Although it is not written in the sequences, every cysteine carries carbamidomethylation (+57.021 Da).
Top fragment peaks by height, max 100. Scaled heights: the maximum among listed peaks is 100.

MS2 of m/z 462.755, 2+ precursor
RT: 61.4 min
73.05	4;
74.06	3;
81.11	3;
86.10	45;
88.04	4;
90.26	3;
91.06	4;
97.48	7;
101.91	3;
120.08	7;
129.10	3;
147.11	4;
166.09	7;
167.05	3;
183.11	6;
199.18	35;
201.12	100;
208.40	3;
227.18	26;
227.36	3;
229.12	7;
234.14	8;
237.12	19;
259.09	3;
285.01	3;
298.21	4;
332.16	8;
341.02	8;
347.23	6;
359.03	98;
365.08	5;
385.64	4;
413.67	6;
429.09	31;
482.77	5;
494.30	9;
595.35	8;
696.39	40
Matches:
1. DLTTFLSK | 99%
Chemical formula: C42H69N9O14 | Backbone bonds with an ion: 6 of 7 | Protein match: Uncharacterized protein (GSPATT00037540001, A0CE87) | Residues: 1061-1068 | Organism: Paramecium tetraurelia | Order not fixed by the main ion series: D1-L2
Annotated peaks:
ion	m/z
imm T	74.06
imm L/I	86.10
a1	88.04
imm F	120.08
y1-H2O	129.10
y1	147.11
a2	201.12
b2	229.12
y2	234.14
y3	347.23
y4	494.30
y5	595.35
y6	696.39

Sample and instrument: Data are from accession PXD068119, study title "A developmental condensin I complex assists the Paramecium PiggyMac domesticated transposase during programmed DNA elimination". Sample from Paramecium tetraurelia. Proteins were proteolysed with trypsin. The instrument used was timsTOF Pro 2.